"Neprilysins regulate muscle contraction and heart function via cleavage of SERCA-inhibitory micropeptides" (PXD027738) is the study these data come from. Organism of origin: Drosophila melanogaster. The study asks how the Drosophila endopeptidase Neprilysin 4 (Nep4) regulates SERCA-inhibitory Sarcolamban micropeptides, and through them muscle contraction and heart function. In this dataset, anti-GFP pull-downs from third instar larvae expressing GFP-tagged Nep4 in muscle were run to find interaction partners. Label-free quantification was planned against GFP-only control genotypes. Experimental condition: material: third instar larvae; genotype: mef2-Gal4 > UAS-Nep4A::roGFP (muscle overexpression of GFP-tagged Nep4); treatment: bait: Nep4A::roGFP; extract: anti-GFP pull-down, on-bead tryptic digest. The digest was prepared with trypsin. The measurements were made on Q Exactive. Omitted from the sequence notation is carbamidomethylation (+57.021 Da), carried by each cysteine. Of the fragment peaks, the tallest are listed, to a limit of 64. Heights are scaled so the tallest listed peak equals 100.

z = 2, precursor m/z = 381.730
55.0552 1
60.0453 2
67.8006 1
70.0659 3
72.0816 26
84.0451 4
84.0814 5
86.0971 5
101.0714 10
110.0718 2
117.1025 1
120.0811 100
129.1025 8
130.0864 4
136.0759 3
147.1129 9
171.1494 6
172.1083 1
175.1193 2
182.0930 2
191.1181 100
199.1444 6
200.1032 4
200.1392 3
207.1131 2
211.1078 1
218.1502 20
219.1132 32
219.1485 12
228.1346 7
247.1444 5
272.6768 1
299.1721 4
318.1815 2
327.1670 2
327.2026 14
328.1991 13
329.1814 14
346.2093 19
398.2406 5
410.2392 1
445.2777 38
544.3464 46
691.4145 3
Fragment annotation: 72.0816 is immonium V; 84.0451 is immonium Q-NH3; 84.0814 is immonium K-NH3; 101.0714 is immonium Q; 120.0811 is immonium F; 129.1025 is y1-H2O; 130.0864 is y1-NH3; 147.1129 is y1; 171.1494 is internal VV-CO; 172.1083 is internal QA-CO; 191.1181 is a2; 199.1444 is internal VV; 200.1032 is internal QA; 200.1392 is y2-H2O; 218.1502 is y2; 219.1132 is b2; 219.1485 is internal FV-CO; 228.1346 is internal VQ; 247.1444 is internal FV; 272.6768 is y5(2+); 299.1721 is internal VQA; 318.1815 is b3; 327.2026 is internal VVQ; 328.1991 is y3-H2O; 329.1814 is y3-NH3; 346.2093 is y3; 398.2406 is internal VVQA; 445.2777 is y4; 544.3464 is y5; 691.4145 is y6
Assignment: AFVVQAK
Posterior probability: 99%
PTMs: none; Matched intensity: 95%; Cleavages seen: 6 of 6; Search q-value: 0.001; Stretches of unproven order: none